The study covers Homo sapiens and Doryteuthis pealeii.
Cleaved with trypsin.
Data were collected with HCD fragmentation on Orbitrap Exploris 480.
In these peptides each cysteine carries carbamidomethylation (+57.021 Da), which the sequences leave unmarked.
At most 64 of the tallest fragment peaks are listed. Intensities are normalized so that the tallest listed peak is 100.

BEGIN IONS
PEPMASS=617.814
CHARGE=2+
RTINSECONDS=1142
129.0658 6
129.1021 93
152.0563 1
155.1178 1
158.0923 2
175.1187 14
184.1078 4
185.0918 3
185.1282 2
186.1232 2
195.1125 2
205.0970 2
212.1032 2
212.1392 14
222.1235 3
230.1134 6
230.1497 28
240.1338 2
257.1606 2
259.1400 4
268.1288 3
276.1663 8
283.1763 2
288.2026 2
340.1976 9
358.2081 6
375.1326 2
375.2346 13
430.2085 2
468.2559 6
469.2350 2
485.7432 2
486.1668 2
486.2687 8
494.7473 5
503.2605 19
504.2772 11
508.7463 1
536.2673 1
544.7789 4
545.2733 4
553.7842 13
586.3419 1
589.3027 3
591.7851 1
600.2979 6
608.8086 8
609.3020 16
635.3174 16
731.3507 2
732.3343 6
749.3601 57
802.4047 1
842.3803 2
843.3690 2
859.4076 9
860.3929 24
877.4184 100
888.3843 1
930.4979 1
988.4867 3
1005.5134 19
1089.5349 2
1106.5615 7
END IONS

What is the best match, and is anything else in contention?
1) GATKQNMEVTR - high

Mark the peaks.
b2 129.0658
y1-NH3 158.0923
y1 175.1187
b3-H2O 212.1032
int(TK-H2O) 212.1392
b3 230.1134
int(TK) 230.1497
int(KQ) 257.1606
y2-NH3 259.1400
y2 276.1663
b4-H2O 340.1976
b4 358.2081
int(NME) 375.1326
y3 375.2346
y7-H2O++ 430.2085
b5-H2O 468.2559
b5-NH3 469.2350
b5 486.2687
y8-NH3++ 494.7473
y8++ 503.2605
y4 504.2772
y9-H2O++ 544.7789
y9-NH3++ 545.2733
y9++ 553.7842
y10++ 589.3027
parent-H2O++ 608.8086
parent-NH3++ 609.3020
y5 635.3174
b7 731.3507
y6-NH3 732.3343
y6 749.3601
b8-H2O 842.3803
b8-NH3 843.3690
y7-H2O 859.4076
b8 860.3929
y7 877.4184
y8-NH3 988.4867
y8 1005.5134
y9-NH3 1089.5349
y9 1106.5615

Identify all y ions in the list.
y1, y2, y3, y4, y5, y6, y7, y8, y9 and y10.

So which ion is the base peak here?
m/z 877.4184 is labelled y7, which refers to the last 7 residues (QNMEVTR), charge 1+.

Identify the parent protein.
60 kDa neurofilament protein (Q01240, Doryteuthis pealeii), residues 339 to 349 (other genes whose proteins hold it: 2).

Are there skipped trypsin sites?
1; cleavage was missed after K4.